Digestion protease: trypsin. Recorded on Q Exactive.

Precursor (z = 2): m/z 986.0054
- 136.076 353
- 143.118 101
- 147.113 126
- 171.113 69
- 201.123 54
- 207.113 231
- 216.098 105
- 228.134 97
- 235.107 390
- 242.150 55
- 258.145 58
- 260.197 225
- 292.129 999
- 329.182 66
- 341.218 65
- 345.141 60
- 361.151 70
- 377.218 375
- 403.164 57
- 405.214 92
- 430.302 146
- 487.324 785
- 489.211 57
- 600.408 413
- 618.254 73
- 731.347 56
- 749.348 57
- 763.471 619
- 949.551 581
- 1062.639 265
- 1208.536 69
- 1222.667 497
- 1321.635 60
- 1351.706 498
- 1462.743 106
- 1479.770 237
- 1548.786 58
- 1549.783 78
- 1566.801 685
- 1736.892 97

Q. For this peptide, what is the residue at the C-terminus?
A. Lysine (K).

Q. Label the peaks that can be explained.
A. 147.113 [y1]; 260.197 [y2]; 430.302 [y4]; 487.324 [y5]; 600.408 [y6]; 763.471 [y7]; 949.551 [y8]; 1062.639 [y9]; 1222.667 [y10]; 1351.706 [y11]; 1479.770 [y12]; 1566.801 [y13]; 1736.892 [y15]; 235.107 [b2]; 292.129 [b3]; 405.214 [b4]; 749.348 [b7]; 1208.536 [b10]; 1462.743 [y12-NH3]; 1548.786 [y13-H2O]; 1549.783 [y13-NH3]; 207.113 [a2]; 377.218 [a4]; 143.118 [int GL-CO]; 171.113 [int GL]; 201.123 [int LS]; 216.098 [int SQ]; 228.134 [int IGG]; 242.150 [int AGL]; 258.145 [int GLS]; 329.182 [int LSQ]; 341.218 [int IGGI]; 345.141 [int SQE]; 403.164 [int EC[Carbamidomethyl]L]; 136.076 [imm(Y)]

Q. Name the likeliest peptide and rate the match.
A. YAGLSQEC[Carbamidomethyl]LWYIGGIIK
Conf.: 0.99

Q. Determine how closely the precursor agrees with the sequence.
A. The calculated value is m/z 986.0059, and the resulting error is -0.5 ppm.